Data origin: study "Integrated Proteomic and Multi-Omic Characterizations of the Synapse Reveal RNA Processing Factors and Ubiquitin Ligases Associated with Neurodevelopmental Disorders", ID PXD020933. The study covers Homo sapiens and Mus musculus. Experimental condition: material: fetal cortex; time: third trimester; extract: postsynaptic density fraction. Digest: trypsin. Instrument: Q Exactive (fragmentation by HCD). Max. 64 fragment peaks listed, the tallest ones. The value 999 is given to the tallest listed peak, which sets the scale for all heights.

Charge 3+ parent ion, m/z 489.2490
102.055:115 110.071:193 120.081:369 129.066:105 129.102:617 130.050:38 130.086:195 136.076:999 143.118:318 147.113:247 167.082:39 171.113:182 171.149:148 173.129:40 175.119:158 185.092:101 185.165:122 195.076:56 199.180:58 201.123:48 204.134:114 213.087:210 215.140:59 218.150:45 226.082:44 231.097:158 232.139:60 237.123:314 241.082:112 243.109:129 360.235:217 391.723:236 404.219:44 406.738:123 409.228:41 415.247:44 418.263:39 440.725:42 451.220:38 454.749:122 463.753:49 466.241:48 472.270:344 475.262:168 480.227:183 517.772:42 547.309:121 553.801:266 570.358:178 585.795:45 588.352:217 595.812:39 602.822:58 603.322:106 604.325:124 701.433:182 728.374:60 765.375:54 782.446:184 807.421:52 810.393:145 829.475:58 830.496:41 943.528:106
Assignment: EETYNQLLDKGR, probability 0.99
Modifications: none | Elemental formula: C62H100N18O23 | Precursor error: +2.9 ppm | Intensity explained: 38% | Backbone bonds with an ion: 10 of 11 | From protein: Microtubule-actin cross-linking factor 1, isoforms 6/7 (MACF1, O94854) | Location: 2513-2524 | Taxon: Homo sapiens | Order not fixed by the main ion series: none
What each peak is:
  175.119 y1
  232.139 y2
  360.235 y3
  475.262 y4
  588.352 y5
  701.433 y6
  415.247 y7 2+
  943.528 y8
  472.270 y8 2+
  553.801 y9 2+
  604.325 y10 2+
  406.738 y7-NH3 2+
  463.753 y8-NH3 2+
  595.812 y10-NH3 2+
  241.082 b2-H2O
  102.055 a1
  231.097 a2
  136.076 imm. Y